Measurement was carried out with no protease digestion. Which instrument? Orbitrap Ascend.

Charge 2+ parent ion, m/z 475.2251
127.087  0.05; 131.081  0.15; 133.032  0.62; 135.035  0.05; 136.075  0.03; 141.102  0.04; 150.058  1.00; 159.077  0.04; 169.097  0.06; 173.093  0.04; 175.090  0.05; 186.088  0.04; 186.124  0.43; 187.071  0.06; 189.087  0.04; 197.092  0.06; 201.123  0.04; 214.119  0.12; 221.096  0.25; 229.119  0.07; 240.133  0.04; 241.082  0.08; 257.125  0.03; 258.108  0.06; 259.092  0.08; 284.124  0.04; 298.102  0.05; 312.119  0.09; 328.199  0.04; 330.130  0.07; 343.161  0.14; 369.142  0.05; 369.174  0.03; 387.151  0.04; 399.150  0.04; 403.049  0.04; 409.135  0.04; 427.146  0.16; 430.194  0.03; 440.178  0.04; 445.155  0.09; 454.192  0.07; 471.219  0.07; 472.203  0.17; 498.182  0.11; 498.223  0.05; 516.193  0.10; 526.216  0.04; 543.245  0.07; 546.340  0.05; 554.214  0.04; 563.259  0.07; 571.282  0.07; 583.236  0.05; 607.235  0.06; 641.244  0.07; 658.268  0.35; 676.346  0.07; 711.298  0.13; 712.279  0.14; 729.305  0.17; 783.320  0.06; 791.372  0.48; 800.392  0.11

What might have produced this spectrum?
SADLRADAM (prob. 98%)

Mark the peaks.
131.08 a(2) | 150.06 y(1) | 159.08 b(2) | 221.10 y(2) | 258.11 ADA internal | 369.17 b(4)-H2O | 563.26 y(5) | 676.35 y(6) | 791.37 y(7) | 800.39 b(8)
Looks chimeric with: NVEEADAAM/2 at m/z 475.20, with 214.12 b(2) | 343.16 b(3) | 472.20 b(4) | 543.25 b(5) | 658.27 b(6) | 729.31 b(7)